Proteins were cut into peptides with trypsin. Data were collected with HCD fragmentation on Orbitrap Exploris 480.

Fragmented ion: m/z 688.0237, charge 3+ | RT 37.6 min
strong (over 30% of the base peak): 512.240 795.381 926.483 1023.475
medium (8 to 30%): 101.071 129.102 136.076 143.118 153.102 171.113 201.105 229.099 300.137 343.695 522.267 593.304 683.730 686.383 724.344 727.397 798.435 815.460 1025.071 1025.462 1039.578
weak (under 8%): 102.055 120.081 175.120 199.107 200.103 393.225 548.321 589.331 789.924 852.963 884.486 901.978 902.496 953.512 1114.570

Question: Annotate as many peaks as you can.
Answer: 175.120 y1 +R, 393.225 y3 +AF, 522.267 y4 +E, 593.304 y5 +A, 724.344 y6 +M, 795.381 y7 +A, 1023.475 y9 +PM, 512.240 y9++, 727.397 b7, 798.435 b8 +A, 1039.578 b10 +QI, 200.103 internal AQ, 201.105 internal PM-CO, 229.099 internal PM, 300.137 internal PMA, 101.071 immonium Q, 102.055 immonium E, 120.081 immonium F

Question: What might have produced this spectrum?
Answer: AKVVEAEAQIPMAMAEAFR 0.98

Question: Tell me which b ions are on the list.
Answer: b7, b8 and b10.

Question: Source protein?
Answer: Flotillin-like protein FloA (floA, B2UQ16), residues 295 to 313.